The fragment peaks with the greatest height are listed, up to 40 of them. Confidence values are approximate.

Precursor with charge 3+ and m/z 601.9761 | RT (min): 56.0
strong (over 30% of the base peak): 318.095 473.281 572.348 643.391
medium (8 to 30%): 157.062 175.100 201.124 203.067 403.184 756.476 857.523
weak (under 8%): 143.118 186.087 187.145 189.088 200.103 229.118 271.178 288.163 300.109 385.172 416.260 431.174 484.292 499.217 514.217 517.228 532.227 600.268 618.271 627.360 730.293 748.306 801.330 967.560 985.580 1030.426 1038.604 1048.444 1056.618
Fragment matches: 186.09 internal GQ | 189.09 internal TS | 200.10 internal AQ | 201.12 internal DI-CO | 203.07 b2 | 229.12 internal DI | 271.18 y2-NH3 | 318.10 b3 | 403.18 a4 | 416.26 y3 | 431.17 b4 | 473.28 y4 | 484.29 y9-H2O++ | 514.22 b5-H2O | 532.23 b5 | 572.35 y5 | 643.39 y6 | 730.29 b7-H2O | 748.31 b7 | 756.48 y7 | 801.33 b8-H2O | 857.52 y8 | 967.56 y9-H2O | 985.58 y9 | 1030.43 b10-H2O | 1038.60 y10-H2O | 1048.44 b10 | 1056.62 y10
Putative peptide: SDDITSEAQTIAVGQLR
Estimated confidence: confident, 99%
Not ruled out: nothing close
Molecular formula: C74H126N22O30
Calculated monoisotopic mass: 1802.9010 Da
Mass error: +3.0 ppm
Explained intensity: 85%
Backbone bonds with an ion: 12 of 16
Protein match: UPF0335 protein BruAb1_1737 (BruAb1_1737, Q57BC9)
Position in protein: 2-18
Species: Brucella abortus
Measured neutral mass: 1802.906 Da

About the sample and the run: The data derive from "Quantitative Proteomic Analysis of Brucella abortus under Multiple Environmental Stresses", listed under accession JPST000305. Sample from Brucella abortus. Digested with trypsin. Acquisition instrument: Q Exactive.